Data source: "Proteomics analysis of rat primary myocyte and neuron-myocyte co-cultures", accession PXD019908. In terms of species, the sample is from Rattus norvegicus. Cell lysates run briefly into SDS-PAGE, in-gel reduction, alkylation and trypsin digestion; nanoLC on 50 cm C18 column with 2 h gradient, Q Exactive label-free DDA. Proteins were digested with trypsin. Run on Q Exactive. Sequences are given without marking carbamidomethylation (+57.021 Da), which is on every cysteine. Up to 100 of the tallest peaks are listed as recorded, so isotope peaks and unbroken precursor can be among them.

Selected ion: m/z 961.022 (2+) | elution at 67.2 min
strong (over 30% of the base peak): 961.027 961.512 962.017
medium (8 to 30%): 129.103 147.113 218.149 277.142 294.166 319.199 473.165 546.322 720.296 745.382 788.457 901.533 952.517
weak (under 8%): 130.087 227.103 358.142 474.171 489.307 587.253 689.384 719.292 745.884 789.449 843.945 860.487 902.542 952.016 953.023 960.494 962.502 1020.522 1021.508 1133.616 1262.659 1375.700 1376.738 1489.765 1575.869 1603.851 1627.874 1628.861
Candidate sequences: {"HRPQVAVICGSGLGGLTAK": "99%"}
Chemical formula: C82H141N27O24S
Theoretical neutral mass: 1920.0363 Da
Matched intensity: 54%
Matched peaks:
ion	m/z
y1-H2O	129.103
y1-NH3	130.087
y1	147.113
y2	218.149
b2-NH3	277.142
b2	294.166
y3	319.199
y5	489.307
y6	546.322
b6	689.384
b15^2	745.382
b15^2 13C	745.884
b7	788.457
b17-NH3^2	843.945
y10	860.487
b8	901.533
b8 13C	902.542
precursor-H2O^2	952.016
precursor-NH3^2	952.517
precursor-NH3^2 13C	953.023
precursor^2	961.027
y11	1020.522
y12	1133.616
b12	1262.659
b13	1375.700
b15	1489.765
y17	1627.874